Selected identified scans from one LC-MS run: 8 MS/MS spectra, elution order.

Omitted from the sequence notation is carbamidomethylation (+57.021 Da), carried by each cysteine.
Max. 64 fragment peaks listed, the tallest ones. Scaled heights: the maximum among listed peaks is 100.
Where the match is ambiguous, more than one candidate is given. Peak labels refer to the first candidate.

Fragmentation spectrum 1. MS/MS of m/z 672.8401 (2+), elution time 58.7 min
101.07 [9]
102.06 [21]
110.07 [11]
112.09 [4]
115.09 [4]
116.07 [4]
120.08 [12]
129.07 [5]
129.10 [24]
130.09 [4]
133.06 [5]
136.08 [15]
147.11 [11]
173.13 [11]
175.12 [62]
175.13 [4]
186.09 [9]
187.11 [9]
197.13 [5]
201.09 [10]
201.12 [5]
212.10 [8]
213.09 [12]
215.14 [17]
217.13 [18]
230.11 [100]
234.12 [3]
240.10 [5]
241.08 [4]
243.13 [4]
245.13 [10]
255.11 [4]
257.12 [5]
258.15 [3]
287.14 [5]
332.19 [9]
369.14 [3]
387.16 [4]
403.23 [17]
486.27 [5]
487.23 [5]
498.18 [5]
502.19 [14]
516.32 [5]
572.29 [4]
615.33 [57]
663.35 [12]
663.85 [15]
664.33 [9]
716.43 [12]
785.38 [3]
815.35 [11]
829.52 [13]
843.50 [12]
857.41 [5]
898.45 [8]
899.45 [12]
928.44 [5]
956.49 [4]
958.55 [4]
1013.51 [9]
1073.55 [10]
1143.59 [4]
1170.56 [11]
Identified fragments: 175.12 [y1] | 843.50 [y7] | 1073.55 [y9] | 615.33 [y10++] | 387.16 [b3] | 502.19 [b4] | 815.35 [b7] | 928.44 [b8] | 1170.56 [b10] | 287.14 [y2-NH3] | 255.11 [b2-NH3] | 664.33 [p-NH3++] | 102.06 [Imm-E] | 112.09 [Imm-R-NH3]
Possible identities:
#1 DRDDELAILER, probability 0.99
Modified residues: none; Formula: C55H93N17O22; Error: -1.8 ppm; Matched intensity: 31%; Cleavages seen: 7 of 10; Protein match: DNA-directed RNA polymerase subunit beta (rpoB, A1B015); Neutral mass: 1343.666 Da

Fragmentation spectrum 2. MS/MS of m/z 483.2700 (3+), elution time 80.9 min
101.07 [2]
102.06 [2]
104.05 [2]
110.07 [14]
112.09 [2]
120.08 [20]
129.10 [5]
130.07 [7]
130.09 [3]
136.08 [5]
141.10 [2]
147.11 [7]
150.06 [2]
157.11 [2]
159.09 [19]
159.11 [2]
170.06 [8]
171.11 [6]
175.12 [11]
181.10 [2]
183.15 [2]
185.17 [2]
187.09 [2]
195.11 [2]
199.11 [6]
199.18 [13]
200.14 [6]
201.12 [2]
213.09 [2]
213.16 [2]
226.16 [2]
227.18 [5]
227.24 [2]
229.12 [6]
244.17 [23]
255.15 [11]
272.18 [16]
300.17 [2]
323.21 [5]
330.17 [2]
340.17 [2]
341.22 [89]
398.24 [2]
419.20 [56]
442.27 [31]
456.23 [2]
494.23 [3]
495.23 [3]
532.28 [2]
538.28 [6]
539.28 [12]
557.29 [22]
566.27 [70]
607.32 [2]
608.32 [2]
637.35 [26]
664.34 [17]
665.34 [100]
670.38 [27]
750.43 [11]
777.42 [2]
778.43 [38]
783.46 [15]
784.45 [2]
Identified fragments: 147.11 [y1] | 244.17 [y2] | 341.22 [y3] | 171.11 [y3++] | 442.27 [y4] | 557.29 [y5] | 670.38 [y6] | 783.46 [y7] | 419.20 [b3] | 566.27 [b4] | 665.34 [b5] | 778.43 [b6] | 129.10 [y1-H2O] | 130.09 [y1-NH3] | 226.16 [y2-H2O] | 323.21 [y3-H2O] | 539.28 [y5-H2O] | 637.35 [y11-H2O++] | 538.28 [a4] | 750.43 [a6] | 181.10 [internal TP-H2O] | 185.17 [internal VI-CO] | 195.11 [internal PP] | 199.11 [internal TP] | 199.18 [internal II-CO] | 201.12 [internal ID-CO] | 213.16 [internal VI] | 227.18 [internal II] | 229.12 [internal ID] | 330.17 [internal IDT] | 112.09 [Imm-R-NH3] | 120.08 [Imm-F]
Possible identities:
#1 RFDFVIIDTPPK, probability 0.99
Modified residues: none; Formula: C69H106N16O18; Error: +0.7 ppm; Matched intensity: 79%; Cleavages seen: 9 of 11; Protein match: Cobyrinic acid a,c-diamide synthase (Pden_1306, A1B1L7); Neutral mass: 1446.788 Da
Likely interfering peptide: WLGIGFDR [z=2] - 175.12 [y1] | 300.17 [b2] | 494.23 [y4] | 607.32 [y5] | 664.34 [y6] | 777.42 [y7]

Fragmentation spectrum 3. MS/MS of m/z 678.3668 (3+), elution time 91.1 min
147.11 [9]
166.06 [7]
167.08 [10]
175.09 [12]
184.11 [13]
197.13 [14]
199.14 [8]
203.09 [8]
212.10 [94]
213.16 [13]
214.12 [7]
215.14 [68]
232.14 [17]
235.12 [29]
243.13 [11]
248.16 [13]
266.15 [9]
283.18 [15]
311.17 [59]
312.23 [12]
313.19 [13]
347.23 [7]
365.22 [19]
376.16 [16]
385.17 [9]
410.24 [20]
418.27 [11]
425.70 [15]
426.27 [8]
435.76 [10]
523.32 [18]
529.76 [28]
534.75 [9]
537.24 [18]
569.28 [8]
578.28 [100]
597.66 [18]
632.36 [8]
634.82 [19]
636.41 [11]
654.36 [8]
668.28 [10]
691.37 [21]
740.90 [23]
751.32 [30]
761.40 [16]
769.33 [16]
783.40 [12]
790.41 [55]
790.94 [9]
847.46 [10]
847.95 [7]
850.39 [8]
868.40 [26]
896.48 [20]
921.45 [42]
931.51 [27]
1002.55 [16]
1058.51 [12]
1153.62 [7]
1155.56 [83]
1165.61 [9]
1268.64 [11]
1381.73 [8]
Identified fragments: 232.14 [y2] | 790.41 [y8] | 921.45 [y9] | 1058.51 [y10] | 529.76 [y10++] | 1155.56 [y11] | 578.28 [y11++] | 1268.64 [y12] | 634.82 [y12++] | 1381.73 [y13] | 691.37 [y13++] | 740.90 [y14++] | 847.46 [y16++] | 597.66 [y17+++] | 243.13 [b2] | 569.28 [y11-H2O++] | 215.14 [a2] | 184.11 [internal PN-CO] | 199.14 [internal VV] | 212.10 [internal PN] | 213.16 [internal VL] | 214.12 [internal NV] | 235.12 [internal PH] | 311.17 [internal PNV] | 312.23 [internal VVL] | 313.19 [internal NVV] | 410.24 [internal PNVV] | 426.27 [internal NVVL] | 523.32 [internal PNVVL] | 636.41 [internal PNVVLL]
Possible identities:
#1 ELPNVVLLPHMGSATIEGR, probability 0.98
Modified residues: none; Formula: C89H149N25O27S; Error: +0.5 ppm; Matched intensity: 66%; Cleavages seen: 10 of 18; Protein match: Glyoxylate reductase (Pden_1941, A1B3E0); Neutral mass: 2032.079 Da
Likely interfering peptide: HDGNLMTVYAGLEDVAVTK [z=3] - 147.11 [y1] | 248.16 [y2] | 347.23 [y3] | 418.27 [y4] | 537.24 [b5] | 632.36 [y6] | 668.28 [b6] | 761.40 [y7] | 769.33 [b7] | 868.40 [b8] | 931.51 [y9] | 1002.55 [y10] | 1165.61 [y11]

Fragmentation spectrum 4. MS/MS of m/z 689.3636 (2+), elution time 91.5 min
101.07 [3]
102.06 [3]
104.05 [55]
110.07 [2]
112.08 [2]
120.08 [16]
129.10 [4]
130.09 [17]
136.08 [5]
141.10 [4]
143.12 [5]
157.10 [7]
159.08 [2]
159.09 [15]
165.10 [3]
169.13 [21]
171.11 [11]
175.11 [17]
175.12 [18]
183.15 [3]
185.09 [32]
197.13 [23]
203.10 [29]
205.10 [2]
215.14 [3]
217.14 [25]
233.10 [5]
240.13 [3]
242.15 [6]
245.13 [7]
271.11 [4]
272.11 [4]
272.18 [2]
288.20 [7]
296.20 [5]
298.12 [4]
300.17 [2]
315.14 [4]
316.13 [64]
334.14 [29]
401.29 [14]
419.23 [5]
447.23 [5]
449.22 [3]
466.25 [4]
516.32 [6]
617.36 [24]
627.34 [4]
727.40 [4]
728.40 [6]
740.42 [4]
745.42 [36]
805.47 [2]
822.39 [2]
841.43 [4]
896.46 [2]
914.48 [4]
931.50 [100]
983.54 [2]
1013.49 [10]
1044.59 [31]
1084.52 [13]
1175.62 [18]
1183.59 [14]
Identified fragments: 175.12 [y1] | 288.20 [y2] | 401.29 [y3] | 516.32 [y4] | 617.36 [y5] | 745.42 [y6] | 931.50 [y7] | 466.25 [y7++] | 1044.59 [y8] | 1175.62 [y9] | 203.10 [b2] | 334.14 [b3] | 447.23 [b4] | 727.40 [y6-H2O] | 728.40 [y6-NH3] | 914.48 [y7-NH3] | 185.09 [b2-H2O] | 316.13 [b3-H2O] | 175.11 [a2] | 419.23 [a4] | 205.10 [internal TM-CO] | 217.14 [internal MI-CO] | 233.10 [internal TM] | 245.13 [internal MI] | 272.18 [internal IW-CO] | 300.17 [internal IW] | 315.14 [internal WQ] | 101.07 [Imm-Q] | 104.05 [Imm-M] | 159.09 [Imm-W]
Possible identities:
#1 TTMIWQTDILR, probability 0.99
Modified residues: none; Formula: C61H100N16O18S; Error: +0.3 ppm; Matched intensity: 73%; Cleavages seen: 9 of 10; Protein match: Thioesterase domain-containing protein (Pden_2725, A1B5L5); Neutral mass: 1376.713 Da

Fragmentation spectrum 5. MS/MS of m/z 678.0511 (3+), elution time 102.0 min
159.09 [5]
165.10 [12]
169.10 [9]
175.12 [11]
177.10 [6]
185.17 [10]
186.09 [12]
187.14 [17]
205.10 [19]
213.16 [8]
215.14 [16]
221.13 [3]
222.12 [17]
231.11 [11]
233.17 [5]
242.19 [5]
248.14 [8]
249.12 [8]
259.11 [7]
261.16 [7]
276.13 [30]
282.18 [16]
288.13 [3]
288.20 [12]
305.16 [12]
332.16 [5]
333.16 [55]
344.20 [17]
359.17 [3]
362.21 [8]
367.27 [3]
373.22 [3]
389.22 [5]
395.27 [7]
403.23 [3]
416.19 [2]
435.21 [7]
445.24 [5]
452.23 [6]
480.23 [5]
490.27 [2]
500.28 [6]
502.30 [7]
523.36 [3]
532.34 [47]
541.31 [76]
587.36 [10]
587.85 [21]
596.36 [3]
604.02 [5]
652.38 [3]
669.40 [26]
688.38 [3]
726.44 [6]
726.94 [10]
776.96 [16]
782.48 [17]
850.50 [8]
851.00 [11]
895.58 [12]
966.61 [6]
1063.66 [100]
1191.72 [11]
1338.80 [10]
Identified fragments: 175.12 [y1] | 373.22 [y3] | 541.31 [y5] | 669.40 [y6] | 782.48 [y7] | 895.58 [y8] | 966.61 [y9] | 1063.66 [y10] | 532.34 [y10++] | 1191.72 [y11] | 596.36 [y11++] | 1338.80 [y12] | 726.44 [y13++] | 776.96 [y14++] | 850.50 [y15++] | 205.10 [b2] | 333.16 [b3] | 480.23 [b4] | 652.38 [y6-NH3] | 587.36 [y11-H2O++] | 587.85 [y11-NH3++] | 177.10 [a2] | 305.16 [a3] | 452.23 [a4] | 169.10 [internal PA] | 186.09 [internal GQ] | 187.14 [internal TI-CO] | 215.14 [internal TI] | 221.13 [internal FT-CO] | 231.11 [internal FT-H2O] | 233.17 [internal IF-CO] | 242.19 [internal LK] | 248.14 [internal QF-CO] | 249.12 [internal FT] | 261.16 [internal IF] | 276.13 [internal QF] | 282.18 [internal PAL] | 344.20 [internal FTI-H2O] | 362.21 [internal FTI] | 389.22 [internal IFQ] | 395.27 [internal PALL] | 523.36 [internal PALLK] | 726.94 [y13++ 13C] | 851.00 [y15++ 13C]
Possible identities:
#1 FGQFTIFQPALLKPAPTR, probability 0.99
Modified residues: none; Formula: C98H150N24O23; Error: +0.4 ppm; Matched intensity: 85%; Cleavages seen: 14 of 17; Protein match: Helicase domain protein (Pden_1828, A1B331); Neutral mass: 2031.131 Da

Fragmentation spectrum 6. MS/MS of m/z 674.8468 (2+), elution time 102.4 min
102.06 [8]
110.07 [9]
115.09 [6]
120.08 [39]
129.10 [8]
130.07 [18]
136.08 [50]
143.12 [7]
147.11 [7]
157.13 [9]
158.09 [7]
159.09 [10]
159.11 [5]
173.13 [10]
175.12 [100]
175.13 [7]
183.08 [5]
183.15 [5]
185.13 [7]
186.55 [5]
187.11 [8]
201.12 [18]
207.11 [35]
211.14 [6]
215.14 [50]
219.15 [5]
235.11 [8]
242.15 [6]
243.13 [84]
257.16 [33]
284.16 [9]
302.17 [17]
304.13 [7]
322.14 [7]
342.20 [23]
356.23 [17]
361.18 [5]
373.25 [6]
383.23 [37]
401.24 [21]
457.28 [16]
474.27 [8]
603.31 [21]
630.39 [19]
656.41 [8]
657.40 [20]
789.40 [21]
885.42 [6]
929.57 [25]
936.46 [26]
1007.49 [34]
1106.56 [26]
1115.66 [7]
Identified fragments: 361.18 [y3] | 474.27 [y4] | 603.31 [y5] | 789.40 [y6] | 936.46 [y7] | 1007.49 [y8] | 1106.56 [y9] | 243.13 [b2] | 342.20 [b3] | 215.14 [a2] | 102.06 [Imm-E] | 120.08 [Imm-F] | 159.09 [Imm-W]
Possible identities:
#1 LEVAFWELGRE, probability 0.99
Modified residues: none; Formula: C63H93N15O18; Error: -2.4 ppm; Matched intensity: 37%; Cleavages seen: 7 of 10; Protein match: Aminopyrimidine aminohydrolase (Pden_0035, A1AY08); Neutral mass: 1347.679 Da

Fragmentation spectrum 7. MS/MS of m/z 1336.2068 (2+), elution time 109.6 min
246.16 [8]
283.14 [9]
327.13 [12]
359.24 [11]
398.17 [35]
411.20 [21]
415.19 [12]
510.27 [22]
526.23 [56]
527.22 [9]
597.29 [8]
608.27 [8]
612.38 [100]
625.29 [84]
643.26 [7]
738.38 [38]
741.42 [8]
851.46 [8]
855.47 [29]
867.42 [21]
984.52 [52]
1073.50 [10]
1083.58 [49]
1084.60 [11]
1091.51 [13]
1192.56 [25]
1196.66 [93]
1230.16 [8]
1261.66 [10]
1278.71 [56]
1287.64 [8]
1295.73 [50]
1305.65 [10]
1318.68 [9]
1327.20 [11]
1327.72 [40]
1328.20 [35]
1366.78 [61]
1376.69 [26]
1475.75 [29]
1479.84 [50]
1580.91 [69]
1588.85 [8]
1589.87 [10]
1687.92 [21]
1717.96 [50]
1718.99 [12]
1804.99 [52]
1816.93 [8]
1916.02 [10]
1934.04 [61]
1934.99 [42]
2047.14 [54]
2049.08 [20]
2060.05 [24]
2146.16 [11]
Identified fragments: 246.16 [y2] | 359.24 [y3] | 612.38 [y6] | 741.42 [y7] | 855.47 [y8] | 984.52 [y9] | 1083.58 [y10] | 1196.66 [y11] | 1295.73 [y12] | 1366.78 [y13] | 1479.84 [y14] | 1580.91 [y15] | 1717.96 [y16] | 1804.99 [y17] | 1934.04 [y18] | 2047.14 [y19] | 2146.16 [y20] | 1230.16 [y23++] | 1278.71 [y24++] | 327.13 [b3] | 398.17 [b4] | 526.23 [b5] | 625.29 [b6] | 738.38 [b7] | 867.42 [b8] | 1091.51 [b10] | 1192.56 [b11] | 1305.65 [b12] | 1376.69 [b13] | 1475.75 [b14] | 1588.85 [b15] | 1687.92 [b16] | 1816.93 [b17] | 2060.05 [b19] | 1916.02 [y18-H2O] | 608.27 [b6-NH3] | 1073.50 [b10-H2O] | 1287.64 [b12-H2O] | 1327.20 [p-H2O++] | 1327.72 [p-NH3++] | 283.14 [internal PNA] | 411.20 [internal PNAQ] | 510.27 [internal PNAQV]
Possible identities:
#1 DPNAQVIESHTLAVLVENEPGVLAR, probability 0.99
Modified residues: none; Formula: C116H191N33O39; Error: +0.5 ppm; Matched intensity: 88%; Cleavages seen: 21 of 24; Protein match: Acetolactate synthase small subunit (Pden_2170, A1B418); Neutral mass: 2670.399 Da

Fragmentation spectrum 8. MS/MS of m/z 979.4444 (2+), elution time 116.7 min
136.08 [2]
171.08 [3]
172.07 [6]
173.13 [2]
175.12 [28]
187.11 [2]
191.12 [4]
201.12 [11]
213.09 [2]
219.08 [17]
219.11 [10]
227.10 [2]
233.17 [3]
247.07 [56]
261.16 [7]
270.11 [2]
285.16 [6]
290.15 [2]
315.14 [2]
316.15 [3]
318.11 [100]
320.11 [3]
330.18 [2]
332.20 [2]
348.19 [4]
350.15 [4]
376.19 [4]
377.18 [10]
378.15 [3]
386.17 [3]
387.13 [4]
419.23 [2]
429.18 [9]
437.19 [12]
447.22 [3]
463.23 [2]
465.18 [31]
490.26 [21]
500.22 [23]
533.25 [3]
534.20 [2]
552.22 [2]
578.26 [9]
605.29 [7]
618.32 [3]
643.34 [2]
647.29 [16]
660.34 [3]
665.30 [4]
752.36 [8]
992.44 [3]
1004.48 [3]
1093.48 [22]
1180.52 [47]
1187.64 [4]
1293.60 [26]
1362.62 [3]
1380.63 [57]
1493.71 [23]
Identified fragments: 175.12 [y1] | 290.15 [y2] | 377.18 [y3] | 490.26 [y4] | 605.29 [y5] | 752.36 [y6] | 1093.48 [y9] | 1180.52 [y10] | 1293.60 [y11] | 1380.63 [y12] | 1493.71 [y13] | 247.07 [b2] | 318.11 [b3] | 465.18 [b4] | 578.26 [b5] | 665.30 [b6] | 1362.62 [y12-H2O] | 647.29 [b6-H2O] | 219.08 [a2] | 437.19 [a4] | 173.13 [internal LS-CO] | 191.12 [internal AF-CO] | 201.12 [internal LS] | 213.09 [internal DP] | 219.11 [internal AF] | 227.10 [internal PE] | 233.17 [internal FL-CO] | 261.16 [internal FL] | 316.15 [internal LSD] | 330.18 [internal FLS-H2O] | 332.20 [internal AFL] | 348.19 [internal FLS] | 350.15 [internal MAF] | 376.19 [internal FDL]
Possible identities:
#1 DMAFLSLSDPEFDLSDR, probability 0.99
Modified residues: none; Formula: C85H128N20O31S; Error: -1.7 ppm; Matched intensity: 84%; Cleavages seen: 13 of 16; Protein match: Alpha-2-macroglobulin domain protein (Pden_2364, A1B4L0); Neutral mass: 1956.874 Da

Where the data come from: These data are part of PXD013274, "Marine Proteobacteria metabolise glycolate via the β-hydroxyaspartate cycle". The sample analysed here came from Paracoccus denitrificans PD1222. Sample conditions: strain: PD1222; material: cells; time: mid-exponential phase; extract: SDS lysate, tryptic peptides (SP3). The protease used was trypsin. Instrument | Q Exactive.